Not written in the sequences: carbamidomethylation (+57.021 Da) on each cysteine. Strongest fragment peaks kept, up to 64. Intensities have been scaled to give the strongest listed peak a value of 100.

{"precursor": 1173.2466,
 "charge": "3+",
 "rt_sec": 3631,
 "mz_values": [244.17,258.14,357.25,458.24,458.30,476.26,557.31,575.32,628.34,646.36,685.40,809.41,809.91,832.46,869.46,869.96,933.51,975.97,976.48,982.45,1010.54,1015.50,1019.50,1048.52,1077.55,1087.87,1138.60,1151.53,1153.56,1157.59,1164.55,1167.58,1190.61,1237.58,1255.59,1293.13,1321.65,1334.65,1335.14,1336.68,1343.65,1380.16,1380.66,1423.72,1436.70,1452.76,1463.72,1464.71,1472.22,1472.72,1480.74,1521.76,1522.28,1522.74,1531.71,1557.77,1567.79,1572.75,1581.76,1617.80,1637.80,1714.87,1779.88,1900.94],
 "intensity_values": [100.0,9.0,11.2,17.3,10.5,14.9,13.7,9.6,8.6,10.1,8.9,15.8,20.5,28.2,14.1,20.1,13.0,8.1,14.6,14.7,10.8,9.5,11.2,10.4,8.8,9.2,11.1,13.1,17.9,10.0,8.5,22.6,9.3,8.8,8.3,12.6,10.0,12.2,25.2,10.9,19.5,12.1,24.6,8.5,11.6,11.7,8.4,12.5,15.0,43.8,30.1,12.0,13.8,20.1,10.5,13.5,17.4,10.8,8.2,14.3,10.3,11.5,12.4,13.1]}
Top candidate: GTVFAVALNHQSQVDFWHGSFQQTPYNTLPK (near certain, 99%)
Mods: none | Formula: C162H233N43O46 | Calculated monoisotopic mass: 3516.7215 Da | Mass error: -1.0 ppm | Share of listed intensity explained: 75% | Bond coverage: 19 of 30 | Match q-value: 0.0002 | Source protein: 2-hydroxyhepta-2,4-diene-1,7-dioate isomerase (GPY51_03490, A0A6L9JFZ4) | Location: 3-33 | Taxon: Photorhabdus laumondii | Order not shown by the fragments: G1-V3, F4-A5, N9-H10, S12-V14, F21-Q23, P25-N27, P30-K31
Ions assigned: {"y2+": 244.17, "y3+": 357.25, "y4+": 458.30, "y7+": 832.46, "y8+": 933.51, "y11+": 1336.68, "y12+": 1423.72, "y13+": 1480.74, "y14+": 1617.80, "y14++": 809.41, "y16++": 975.97, "y23++": 1380.16, "y24++": 1436.70, "y25++": 1472.22, "y26++": 1521.76, "b3+": 258.14, "b5+": 476.26, "b6+": 575.32, "b7+": 646.36, "b10+": 1010.54, "b11+": 1138.60, "b14+": 1452.76, "b15+": 1567.79, "b16+": 1714.87, "b17+": 1900.94, "b18++": 1019.50, "b23++": 1293.13, "b24++": 1343.65, "b29++": 1637.80, "y13-NH3+": 1463.72, "b5-H2O+": 458.24, "b6-H2O+": 557.31, "b7-H2O+": 628.34, "b24-H2O++": 1334.65, "b24-NH3++": 1335.14, "b26-H2O++": 1464.71, "b28-NH3++": 1572.75, "precursor-NH3+++": 1167.58, "y14++ 13C": 809.91, "y16++ 13C": 976.48, "y23++ 13C": 1380.66, "y25++ 13C": 1472.72, "y26++ 13C": 1522.28}

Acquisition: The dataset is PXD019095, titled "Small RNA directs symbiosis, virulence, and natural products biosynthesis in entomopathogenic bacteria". Organism of origin: Photorhabdus laumondii. Digestion protease: trypsin. Source instrument: Q Exactive.